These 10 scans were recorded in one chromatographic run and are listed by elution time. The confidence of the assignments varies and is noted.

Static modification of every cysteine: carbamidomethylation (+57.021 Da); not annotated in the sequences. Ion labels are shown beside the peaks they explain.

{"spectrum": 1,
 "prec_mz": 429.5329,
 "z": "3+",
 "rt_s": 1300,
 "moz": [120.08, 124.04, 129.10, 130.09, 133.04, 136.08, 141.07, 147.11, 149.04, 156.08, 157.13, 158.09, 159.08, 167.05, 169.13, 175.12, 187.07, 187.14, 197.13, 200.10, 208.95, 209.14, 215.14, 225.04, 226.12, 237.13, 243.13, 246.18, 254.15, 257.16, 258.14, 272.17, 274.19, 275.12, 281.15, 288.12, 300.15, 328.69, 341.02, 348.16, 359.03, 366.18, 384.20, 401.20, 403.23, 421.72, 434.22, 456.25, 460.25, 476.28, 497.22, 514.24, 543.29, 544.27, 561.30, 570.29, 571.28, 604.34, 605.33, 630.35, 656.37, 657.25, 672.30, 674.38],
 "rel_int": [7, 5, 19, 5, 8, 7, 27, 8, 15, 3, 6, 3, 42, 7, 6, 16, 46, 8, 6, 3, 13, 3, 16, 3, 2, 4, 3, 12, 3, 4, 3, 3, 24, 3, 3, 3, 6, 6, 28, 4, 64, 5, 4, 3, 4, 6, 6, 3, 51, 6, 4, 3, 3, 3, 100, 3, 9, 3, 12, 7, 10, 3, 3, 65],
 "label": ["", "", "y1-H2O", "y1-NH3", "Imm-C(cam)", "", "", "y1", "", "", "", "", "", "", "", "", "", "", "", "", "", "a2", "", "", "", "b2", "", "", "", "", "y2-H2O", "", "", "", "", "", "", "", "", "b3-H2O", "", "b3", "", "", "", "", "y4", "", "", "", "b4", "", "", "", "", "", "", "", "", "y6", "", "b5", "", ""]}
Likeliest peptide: HVEMCPVGTEK
ID confidence: medium, 80%
Neutral mass: 1285.577 Da

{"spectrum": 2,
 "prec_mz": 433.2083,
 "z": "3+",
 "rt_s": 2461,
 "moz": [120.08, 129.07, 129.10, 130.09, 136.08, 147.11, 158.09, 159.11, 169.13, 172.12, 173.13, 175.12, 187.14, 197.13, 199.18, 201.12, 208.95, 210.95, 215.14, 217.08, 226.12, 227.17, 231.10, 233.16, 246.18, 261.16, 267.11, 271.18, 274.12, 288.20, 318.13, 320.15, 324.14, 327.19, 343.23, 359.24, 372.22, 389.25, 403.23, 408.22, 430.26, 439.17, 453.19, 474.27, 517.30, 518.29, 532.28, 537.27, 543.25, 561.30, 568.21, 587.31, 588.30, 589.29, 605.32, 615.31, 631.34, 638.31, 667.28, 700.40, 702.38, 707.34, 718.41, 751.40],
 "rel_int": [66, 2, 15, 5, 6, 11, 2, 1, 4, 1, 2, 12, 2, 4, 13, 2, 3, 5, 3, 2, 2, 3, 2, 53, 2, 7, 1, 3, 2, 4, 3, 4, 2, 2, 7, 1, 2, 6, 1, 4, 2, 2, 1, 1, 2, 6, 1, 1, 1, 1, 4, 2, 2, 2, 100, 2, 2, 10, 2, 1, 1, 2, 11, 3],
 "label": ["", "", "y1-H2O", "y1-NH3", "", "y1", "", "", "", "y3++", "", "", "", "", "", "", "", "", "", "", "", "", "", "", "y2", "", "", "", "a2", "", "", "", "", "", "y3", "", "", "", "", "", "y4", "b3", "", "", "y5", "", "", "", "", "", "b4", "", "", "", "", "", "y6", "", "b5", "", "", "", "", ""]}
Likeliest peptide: N(deam)WHEVNSSPVK
ID confidence: fairly high, 85%
Taxon: Mus musculus | Neutral mass: 1296.603 Da

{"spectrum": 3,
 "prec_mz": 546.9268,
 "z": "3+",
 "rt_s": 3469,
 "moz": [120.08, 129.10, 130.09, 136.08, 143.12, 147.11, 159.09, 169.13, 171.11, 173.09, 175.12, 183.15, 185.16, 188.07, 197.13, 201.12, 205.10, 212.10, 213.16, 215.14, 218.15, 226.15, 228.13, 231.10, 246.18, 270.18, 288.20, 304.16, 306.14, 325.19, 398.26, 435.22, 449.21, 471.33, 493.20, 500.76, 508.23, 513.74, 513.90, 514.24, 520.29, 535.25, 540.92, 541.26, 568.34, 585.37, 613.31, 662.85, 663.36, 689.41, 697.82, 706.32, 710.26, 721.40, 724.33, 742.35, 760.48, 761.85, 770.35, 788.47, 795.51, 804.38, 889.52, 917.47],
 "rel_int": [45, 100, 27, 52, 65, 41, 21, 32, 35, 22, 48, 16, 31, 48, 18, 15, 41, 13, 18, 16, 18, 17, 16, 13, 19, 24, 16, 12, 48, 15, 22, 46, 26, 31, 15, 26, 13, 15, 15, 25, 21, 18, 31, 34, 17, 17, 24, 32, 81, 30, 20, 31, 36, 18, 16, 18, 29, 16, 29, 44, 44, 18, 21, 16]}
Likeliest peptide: unidentified
Neutral mass: 1637.759 Da

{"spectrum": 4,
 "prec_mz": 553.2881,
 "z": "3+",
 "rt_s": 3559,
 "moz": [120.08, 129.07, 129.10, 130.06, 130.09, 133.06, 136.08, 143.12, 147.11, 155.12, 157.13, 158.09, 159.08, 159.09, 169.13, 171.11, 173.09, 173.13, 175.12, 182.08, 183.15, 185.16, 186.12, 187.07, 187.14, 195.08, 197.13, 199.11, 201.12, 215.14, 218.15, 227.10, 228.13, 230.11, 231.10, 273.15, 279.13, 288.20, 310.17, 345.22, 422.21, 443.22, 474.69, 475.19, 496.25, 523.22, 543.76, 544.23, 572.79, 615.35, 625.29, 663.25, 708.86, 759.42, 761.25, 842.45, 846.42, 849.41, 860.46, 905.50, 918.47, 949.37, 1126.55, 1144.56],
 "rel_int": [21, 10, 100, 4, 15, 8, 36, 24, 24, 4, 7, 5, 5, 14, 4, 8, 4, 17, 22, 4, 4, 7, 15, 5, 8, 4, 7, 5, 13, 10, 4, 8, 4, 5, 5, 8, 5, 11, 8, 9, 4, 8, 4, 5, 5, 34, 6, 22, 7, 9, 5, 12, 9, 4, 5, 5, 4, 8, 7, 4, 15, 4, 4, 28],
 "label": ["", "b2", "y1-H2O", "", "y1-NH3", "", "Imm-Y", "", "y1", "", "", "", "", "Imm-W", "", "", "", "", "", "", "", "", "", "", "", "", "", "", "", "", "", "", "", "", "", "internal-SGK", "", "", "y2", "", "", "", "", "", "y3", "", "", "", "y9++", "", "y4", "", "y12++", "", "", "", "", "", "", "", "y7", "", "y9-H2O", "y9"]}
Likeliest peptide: AGISGKPEPT(-h2o)IEWYK
ID confidence: medium, 80%
Neutral mass: 1656.842 Da

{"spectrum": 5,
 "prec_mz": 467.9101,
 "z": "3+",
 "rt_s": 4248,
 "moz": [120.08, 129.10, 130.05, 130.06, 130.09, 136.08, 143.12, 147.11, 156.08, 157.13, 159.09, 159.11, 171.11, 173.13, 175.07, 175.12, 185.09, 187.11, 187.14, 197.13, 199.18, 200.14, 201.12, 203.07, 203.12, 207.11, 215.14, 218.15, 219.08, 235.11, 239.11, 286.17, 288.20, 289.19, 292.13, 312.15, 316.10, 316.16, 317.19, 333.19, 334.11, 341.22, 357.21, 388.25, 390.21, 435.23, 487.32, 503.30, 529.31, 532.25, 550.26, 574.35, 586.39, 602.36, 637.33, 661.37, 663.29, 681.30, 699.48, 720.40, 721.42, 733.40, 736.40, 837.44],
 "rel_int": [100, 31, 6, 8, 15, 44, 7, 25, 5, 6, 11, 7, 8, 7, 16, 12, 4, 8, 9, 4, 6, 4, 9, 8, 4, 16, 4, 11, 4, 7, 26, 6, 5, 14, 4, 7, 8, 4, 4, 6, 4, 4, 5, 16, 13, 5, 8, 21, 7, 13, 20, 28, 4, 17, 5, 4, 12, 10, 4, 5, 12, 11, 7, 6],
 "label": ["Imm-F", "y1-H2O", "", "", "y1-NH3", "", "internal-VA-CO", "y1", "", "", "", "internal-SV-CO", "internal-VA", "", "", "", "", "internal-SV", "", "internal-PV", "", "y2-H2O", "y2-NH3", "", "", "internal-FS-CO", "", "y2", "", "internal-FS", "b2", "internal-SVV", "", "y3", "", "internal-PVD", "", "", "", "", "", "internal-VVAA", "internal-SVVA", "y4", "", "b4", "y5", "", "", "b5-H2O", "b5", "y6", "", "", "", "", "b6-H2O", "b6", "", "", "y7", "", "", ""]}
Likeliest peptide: HTPVDMFSVVAAK
ID confidence: high, 99%
Taxon: Mus musculus | Neutral mass: 1400.708 Da

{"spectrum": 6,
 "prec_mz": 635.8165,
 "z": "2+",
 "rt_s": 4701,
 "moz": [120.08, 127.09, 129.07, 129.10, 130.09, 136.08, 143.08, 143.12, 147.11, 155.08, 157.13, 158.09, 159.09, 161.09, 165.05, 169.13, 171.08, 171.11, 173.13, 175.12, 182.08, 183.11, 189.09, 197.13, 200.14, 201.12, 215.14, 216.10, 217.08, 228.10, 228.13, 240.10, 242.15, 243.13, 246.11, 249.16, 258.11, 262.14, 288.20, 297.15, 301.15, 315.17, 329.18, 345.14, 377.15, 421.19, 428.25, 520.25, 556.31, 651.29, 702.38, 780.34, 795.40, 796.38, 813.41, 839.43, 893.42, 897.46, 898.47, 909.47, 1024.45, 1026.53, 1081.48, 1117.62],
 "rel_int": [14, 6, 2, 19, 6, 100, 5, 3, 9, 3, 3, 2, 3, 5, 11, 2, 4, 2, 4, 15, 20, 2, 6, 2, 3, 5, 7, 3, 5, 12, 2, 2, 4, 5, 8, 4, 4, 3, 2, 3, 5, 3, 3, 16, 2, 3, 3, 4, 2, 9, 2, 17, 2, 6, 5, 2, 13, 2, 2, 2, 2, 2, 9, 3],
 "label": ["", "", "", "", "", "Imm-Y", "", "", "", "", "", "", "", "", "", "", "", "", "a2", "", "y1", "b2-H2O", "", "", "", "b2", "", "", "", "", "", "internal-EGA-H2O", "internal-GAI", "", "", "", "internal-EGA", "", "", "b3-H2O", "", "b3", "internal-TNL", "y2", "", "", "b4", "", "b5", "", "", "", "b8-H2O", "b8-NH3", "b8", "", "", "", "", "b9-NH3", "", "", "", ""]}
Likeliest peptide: VTNLQEGAIYY
ID confidence: high, 99%
Taxon: Mus musculus | Neutral mass: 1269.618 Da

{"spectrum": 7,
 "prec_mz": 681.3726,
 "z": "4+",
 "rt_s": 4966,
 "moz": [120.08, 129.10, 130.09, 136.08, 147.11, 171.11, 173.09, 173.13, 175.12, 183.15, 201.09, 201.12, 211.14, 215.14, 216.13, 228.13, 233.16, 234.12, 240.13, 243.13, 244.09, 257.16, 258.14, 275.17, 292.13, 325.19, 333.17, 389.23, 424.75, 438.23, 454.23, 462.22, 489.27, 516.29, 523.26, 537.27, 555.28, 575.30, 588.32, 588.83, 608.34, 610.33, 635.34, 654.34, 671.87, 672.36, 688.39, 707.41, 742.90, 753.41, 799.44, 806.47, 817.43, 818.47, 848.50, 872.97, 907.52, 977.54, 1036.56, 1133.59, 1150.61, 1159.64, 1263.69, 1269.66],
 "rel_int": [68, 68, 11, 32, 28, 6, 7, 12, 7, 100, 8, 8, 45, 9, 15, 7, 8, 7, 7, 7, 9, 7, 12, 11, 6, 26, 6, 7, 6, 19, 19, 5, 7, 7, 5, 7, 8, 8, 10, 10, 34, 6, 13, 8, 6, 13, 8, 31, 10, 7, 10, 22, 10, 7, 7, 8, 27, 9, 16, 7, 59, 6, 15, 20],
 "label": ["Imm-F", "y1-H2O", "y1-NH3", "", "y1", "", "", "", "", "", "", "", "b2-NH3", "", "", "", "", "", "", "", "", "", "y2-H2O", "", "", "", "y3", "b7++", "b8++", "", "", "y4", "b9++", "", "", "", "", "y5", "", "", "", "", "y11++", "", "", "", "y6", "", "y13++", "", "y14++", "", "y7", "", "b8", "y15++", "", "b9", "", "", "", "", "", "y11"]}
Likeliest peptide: VKVHELAAEFISKPQNLEILEGEK as its M+1 isotope
ID confidence: high, 99%
Taxon: Mus musculus | Neutral mass: 2721.461 Da (M+1 peak)

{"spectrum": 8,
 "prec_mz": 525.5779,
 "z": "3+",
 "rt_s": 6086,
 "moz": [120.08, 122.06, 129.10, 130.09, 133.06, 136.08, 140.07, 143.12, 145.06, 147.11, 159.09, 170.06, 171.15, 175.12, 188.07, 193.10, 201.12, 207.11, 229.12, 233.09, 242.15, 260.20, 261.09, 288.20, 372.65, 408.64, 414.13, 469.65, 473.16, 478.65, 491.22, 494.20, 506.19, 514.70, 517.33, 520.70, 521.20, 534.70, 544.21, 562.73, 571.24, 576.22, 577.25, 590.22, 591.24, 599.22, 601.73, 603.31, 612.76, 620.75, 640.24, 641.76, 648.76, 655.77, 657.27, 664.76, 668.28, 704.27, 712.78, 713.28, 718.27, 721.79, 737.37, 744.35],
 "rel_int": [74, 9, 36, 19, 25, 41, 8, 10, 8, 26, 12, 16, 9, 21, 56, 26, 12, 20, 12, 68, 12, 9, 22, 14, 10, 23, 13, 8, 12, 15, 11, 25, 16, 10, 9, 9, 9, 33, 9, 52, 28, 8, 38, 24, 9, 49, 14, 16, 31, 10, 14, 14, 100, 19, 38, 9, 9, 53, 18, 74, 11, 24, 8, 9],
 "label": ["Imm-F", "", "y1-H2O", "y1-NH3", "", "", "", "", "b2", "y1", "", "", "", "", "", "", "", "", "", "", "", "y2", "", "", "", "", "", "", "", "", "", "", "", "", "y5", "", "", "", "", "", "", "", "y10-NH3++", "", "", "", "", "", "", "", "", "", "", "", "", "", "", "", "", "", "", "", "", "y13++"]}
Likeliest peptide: SGFIEEDELGSILK and a calcium ion in place of two protons (+37.947 Da), position not fixed by the fragments
ID confidence: low, 40%
Neutral mass: 1573.712 Da

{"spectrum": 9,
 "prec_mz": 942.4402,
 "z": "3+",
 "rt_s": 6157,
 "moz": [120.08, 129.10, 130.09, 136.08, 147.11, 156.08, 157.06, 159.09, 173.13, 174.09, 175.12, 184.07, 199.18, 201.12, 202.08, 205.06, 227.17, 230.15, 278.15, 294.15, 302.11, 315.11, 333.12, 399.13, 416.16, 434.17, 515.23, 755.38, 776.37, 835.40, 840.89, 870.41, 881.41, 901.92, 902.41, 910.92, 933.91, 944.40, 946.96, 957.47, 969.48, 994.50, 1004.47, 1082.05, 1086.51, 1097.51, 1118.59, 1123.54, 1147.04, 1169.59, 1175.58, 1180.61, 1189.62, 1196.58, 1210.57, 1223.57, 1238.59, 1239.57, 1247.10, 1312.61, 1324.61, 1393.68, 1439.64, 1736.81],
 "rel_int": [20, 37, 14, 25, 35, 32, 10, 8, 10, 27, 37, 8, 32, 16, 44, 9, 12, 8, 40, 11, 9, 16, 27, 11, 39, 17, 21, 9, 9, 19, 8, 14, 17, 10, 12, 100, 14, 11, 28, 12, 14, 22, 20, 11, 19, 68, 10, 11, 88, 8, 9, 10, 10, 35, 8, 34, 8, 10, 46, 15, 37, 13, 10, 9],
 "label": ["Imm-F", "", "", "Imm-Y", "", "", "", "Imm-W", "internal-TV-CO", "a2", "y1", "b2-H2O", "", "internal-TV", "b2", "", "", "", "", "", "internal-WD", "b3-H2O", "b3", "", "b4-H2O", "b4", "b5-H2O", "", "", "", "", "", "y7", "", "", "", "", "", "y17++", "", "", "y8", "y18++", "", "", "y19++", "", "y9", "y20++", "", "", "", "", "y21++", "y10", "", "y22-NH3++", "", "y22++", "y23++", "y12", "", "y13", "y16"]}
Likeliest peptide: NSMTVVWDRPTVDGGSEIN(-nh3)GYFLER
ID confidence: medium, 70%
Neutral mass: 2824.299 Da

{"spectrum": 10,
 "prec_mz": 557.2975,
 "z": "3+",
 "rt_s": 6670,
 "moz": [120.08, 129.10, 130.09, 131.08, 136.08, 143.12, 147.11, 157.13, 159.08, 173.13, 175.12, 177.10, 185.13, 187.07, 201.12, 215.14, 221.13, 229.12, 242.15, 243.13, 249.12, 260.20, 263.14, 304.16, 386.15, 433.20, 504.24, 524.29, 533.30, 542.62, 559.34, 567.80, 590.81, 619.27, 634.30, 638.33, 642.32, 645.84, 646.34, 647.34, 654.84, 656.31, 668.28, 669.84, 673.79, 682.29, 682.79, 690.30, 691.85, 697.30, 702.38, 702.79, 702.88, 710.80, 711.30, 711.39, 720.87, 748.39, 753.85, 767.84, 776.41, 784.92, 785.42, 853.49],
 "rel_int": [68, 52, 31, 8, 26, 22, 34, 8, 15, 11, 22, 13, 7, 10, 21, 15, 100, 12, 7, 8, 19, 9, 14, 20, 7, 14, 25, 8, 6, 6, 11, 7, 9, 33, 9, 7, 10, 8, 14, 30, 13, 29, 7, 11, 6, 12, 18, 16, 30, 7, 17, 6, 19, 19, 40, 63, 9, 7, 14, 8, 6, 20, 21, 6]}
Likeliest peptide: no reliable match
Neutral mass: 1668.871 Da

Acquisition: The sample under study is from Mus musculus. Experimental condition: strain: C57BL/6J; material: quadriceps muscle; extract: multiplexed kinase inhibitor bead enrichment. Proteins were cut into peptides with trypsin. Mass spectrometer: Q Exactive HF. Fragmentation method: HCD.